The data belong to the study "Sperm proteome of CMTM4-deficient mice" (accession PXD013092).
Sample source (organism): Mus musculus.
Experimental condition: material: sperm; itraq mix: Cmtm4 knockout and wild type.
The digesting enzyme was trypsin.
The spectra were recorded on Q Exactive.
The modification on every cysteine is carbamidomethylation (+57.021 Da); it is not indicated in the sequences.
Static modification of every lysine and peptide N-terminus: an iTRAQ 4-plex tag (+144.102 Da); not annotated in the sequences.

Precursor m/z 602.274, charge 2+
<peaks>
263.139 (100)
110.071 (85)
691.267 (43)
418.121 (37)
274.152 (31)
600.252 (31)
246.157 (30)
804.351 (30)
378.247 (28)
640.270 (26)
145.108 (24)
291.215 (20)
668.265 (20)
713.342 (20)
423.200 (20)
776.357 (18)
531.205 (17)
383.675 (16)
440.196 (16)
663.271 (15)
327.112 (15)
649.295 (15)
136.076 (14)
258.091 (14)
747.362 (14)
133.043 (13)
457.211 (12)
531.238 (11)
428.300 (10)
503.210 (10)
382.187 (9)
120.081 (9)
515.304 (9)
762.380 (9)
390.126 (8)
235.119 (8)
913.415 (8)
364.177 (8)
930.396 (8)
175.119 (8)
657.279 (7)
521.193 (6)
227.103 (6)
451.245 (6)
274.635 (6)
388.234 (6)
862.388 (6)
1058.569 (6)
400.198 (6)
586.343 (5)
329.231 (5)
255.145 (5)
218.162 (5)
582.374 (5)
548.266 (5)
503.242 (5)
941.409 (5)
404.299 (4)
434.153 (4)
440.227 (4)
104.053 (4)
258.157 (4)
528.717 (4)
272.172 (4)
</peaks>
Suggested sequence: EPCCLHPF
Conf.: high, 99%
Monoisotopic mass: 1202.5334 Da
Intensity explained: 55%
Observed mass: 1202.533 Da
Order not shown by the fragments: P2-C3, P7-F8
Explained peaks: 110.071 H immonium, 120.081 F immonium, 133.043 C(cam) immonium, 145.108 cleaved tag, 246.157 a1, 263.139 y2, 274.152 b1, 382.187 y3-H2O, 400.198 y3, 418.121 PCC internal, 434.153 CCL internal, 503.242 a3, 531.205 PCCL internal, 531.238 b3, 663.271 a4, 668.265 PCCLH internal, 691.267 b4, 776.357 a5, 804.351 b5, 913.415 a6, 930.396 y7, 941.409 b6